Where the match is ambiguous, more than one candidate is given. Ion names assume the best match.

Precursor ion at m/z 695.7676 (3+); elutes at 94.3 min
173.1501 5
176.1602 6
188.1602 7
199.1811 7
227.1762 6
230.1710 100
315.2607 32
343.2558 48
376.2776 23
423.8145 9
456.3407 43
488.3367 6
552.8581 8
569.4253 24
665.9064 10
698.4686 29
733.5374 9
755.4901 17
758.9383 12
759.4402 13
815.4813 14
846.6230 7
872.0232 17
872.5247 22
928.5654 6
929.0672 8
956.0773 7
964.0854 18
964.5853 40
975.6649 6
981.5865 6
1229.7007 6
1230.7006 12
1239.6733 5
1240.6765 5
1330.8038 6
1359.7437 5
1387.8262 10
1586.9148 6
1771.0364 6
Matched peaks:
376.2776,y1 +K[+229.1629]
733.5374,y2 +K[+229.1629]
846.6230,y3 +L
423.8145,y3^2
975.6649,y4 +E
488.3367,y4^2
552.8581,y5^2 +E
1330.8038,y7 +PE
665.9064,y7^2
1387.8262,y8 +G
758.9383,y9^2 +E
815.4813,y10^2 +L
872.0232,y11^2 +L
343.2558,b1 +[+229.1629]-I
456.3407,b2 +L
569.4253,b3 +L
698.4686,b4 +E
755.4901,b5 +G
981.5865,b7 +PE
1239.6733,b9 +EE
315.2607,a1
199.1811,internal-LL-CO
227.1762,internal-LL
230.1710,whole tag
759.4402,y9^2 13C
872.5247,y11^2 13C
1240.6765,b9 13C
Rank 1: [+229.1629]-ILLEGPEEELK[+229.1629]K[+229.1629]
Conf.: 99%
Mods: a TMT 6/10/11-plex tag on the N-terminus, a TMT 6/10/11-plex tag on K11 and a TMT 6/10/11-plex tag on K12 | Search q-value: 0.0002

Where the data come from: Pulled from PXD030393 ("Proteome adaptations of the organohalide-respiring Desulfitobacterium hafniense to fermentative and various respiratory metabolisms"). Species sampled: Desulfitobacterium hafniense DCB-2. Conditions of this sample: strain: DCB-2; material: cells; extract: OFF-Gel peptide fraction; fraction: 02. Enzymatic digestion was performed using trypsin. These are HCD spectra acquired on Orbitrap Fusion Lumos.